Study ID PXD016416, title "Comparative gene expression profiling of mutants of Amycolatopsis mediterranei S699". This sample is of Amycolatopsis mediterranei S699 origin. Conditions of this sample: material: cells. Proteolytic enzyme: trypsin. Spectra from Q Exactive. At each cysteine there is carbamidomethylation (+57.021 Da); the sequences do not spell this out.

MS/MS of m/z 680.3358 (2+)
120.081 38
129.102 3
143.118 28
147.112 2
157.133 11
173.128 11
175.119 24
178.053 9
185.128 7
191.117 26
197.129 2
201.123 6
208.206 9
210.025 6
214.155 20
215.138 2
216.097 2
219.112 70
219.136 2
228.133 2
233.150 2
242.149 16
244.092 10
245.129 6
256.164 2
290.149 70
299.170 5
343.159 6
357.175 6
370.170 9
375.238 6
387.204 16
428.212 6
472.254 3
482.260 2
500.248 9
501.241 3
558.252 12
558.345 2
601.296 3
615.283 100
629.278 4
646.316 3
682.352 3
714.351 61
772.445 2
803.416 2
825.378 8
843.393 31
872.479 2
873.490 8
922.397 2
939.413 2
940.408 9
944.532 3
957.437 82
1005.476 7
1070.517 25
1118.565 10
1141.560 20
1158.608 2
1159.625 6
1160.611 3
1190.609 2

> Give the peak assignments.
F immonium = 120.081, int AL-CO = 157.133, y1+ = 175.119, int AL = 185.128, a2+ = 191.117, int NE-CO = 216.097, b2+ = 219.112, int LN = 228.133, int NE = 244.092, int AAL = 256.164, b3+ = 290.149, int ALN = 299.170, int NEV = 343.159, int LNE = 357.175, y3-NH3+ = 370.170, int ALNE = 428.212, b5-NH3+ = 500.248, y4+ = 501.241, y6+ = 615.283, b6+ = 646.316, y7+ = 714.351, y8-H2O+ = 825.378, y8+ = 843.393, y9-NH3+ = 940.408, y9+ = 957.437, b11+ = 1070.517, y11+ = 1141.560

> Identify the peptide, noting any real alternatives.
#1 FAALNEVGGNPDR: confident

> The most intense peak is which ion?
At m/z 615.283: y6+, corresponding to the last 6 residues (GGNPDR), charge 1+.